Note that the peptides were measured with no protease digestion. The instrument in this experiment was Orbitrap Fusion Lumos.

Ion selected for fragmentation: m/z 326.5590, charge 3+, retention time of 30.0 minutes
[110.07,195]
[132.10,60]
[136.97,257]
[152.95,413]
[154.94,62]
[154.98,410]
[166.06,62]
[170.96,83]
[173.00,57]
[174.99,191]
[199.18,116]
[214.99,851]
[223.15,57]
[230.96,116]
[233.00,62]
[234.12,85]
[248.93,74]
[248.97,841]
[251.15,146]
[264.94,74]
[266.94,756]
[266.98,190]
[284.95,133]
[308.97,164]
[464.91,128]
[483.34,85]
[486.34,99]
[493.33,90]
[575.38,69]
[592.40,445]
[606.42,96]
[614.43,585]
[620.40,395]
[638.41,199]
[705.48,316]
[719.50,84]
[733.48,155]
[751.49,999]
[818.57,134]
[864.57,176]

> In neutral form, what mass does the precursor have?
Mass (neutral) 976.655 Da, computed as (m/z − 1.00728) × 3.

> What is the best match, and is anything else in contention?
LLHKRVVL
Assignment confidence: 99%

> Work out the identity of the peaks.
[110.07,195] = imm(H)
[132.10,60] = y1
[136.97,257] = unassigned
[152.95,413] = unassigned
[154.94,62] = unassigned
[154.98,410] = unassigned
[166.06,62] = unassigned
[170.96,83] = unassigned
[173.00,57] = unassigned
[174.99,191] = unassigned
[199.18,116] = a2
[214.99,851] = unassigned
[223.15,57] = unassigned
[230.96,116] = unassigned
[233.00,62] = unassigned
[234.12,85] = unassigned
[248.93,74] = unassigned
[248.97,841] = unassigned
[251.15,146] = unassigned
[264.94,74] = unassigned
[266.94,756] = unassigned
[266.98,190] = unassigned
[284.95,133] = unassigned
[308.97,164] = unassigned
[464.91,128] = unassigned
[483.34,85] = int(KRVV)
[486.34,99] = y4
[493.33,90] = unassigned
[575.38,69] = unassigned
[592.40,445] = unassigned
[606.42,96] = unassigned
[614.43,585] = y5
[620.40,395] = unassigned
[638.41,199] = unassigned
[705.48,316] = unassigned
[719.50,84] = unassigned
[733.48,155] = unassigned
[751.49,999] = y6
[818.57,134] = unassigned
[864.57,176] = y7

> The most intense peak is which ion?
For m/z 751.49, the assignment is y6: the last 6 residues (HKRVVL), charge 1+.

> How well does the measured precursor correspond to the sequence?
The calculated m/z equals 326.5588; accordingly, the error equals +0.6 ppm.

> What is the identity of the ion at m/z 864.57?
m/z: 864.57 | Ion: y7 | Description: the last 7 residues (LHKRVVL), charge 1+

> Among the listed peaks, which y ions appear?
y1, y4, y5, y6 and y7.